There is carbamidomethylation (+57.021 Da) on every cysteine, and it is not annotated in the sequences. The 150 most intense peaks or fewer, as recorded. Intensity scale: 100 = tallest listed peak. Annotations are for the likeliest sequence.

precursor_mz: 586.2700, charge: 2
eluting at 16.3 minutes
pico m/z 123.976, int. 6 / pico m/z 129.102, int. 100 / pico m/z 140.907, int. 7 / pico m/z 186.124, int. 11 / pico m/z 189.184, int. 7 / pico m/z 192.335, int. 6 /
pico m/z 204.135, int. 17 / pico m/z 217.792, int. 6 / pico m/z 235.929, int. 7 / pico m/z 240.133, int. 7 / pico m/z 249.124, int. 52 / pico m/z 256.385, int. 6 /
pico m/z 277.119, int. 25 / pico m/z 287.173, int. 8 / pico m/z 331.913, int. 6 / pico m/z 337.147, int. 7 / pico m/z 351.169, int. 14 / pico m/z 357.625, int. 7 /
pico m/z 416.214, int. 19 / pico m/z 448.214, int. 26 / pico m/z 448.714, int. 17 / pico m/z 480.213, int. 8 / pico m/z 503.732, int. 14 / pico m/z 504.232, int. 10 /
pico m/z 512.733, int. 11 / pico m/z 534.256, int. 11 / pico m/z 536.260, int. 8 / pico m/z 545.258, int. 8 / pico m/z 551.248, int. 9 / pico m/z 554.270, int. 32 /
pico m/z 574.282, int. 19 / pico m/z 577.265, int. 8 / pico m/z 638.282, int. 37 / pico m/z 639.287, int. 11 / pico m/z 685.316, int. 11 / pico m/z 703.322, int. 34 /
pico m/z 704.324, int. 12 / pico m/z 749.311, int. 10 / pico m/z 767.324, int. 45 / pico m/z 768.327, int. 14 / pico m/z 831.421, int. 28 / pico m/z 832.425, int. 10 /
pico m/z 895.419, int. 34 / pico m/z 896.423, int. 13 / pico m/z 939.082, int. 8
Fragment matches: 204.135 -> y2 | 351.169 -> y3 | 480.213 -> y4 | 551.248 -> y5 | 638.282 -> y6 | 767.324 -> y7 | 895.419 -> y8 | 448.214 -> y8(2+) | 512.733 -> y9(2+) | 277.119 -> b2 | 534.256 -> b4 | 129.102 -> y1-H2O | 186.124 -> y2-H2O | 287.173 -> y3-CH4SO | 416.214 -> y4-CH4SO | 574.282 -> y6-CH4SO | 703.322 -> y7-CH4SO | 749.311 -> y7-H2O | 831.421 -> y8-CH4SO | 503.732 -> y9-H2O(2+) | 249.124 -> a2 | 554.270 -> parent-CH4SO(2+) | 577.265 -> parent-H2O(2+) | 448.714 -> y8(2+) iso1 | 504.232 -> y9-H2O(2+) iso1 | 639.287 -> y6 iso1 | 704.324 -> y7-CH4SO iso1 | 768.327 -> y7 iso1 | 832.425 -> y8-CH4SO iso1 | 896.423 -> y8 iso1
Call: FEKESAEM(ox)GK, probability 99%
Mods: oxidation on M8 | Error: +2.4 ppm | Bond coverage: 8 of 9 | Observed mass: 1170.525 Da | Order not shown by the fragments: G9-K10

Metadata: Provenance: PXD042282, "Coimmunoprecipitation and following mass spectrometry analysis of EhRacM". Species sampled: Entamoeba histolytica HM-1:IMSS. Experimental condition: strain: HM-1:IMSS; material: trophozoites; genotype: HA-EhRacM overexpression; treatment: DSP crosslinking; medium: BIS medium; extract: anti-HA co-immunoprecipitation eluate. Digestion: trypsin. Note that the instrument was Orbitrap Fusion Lumos.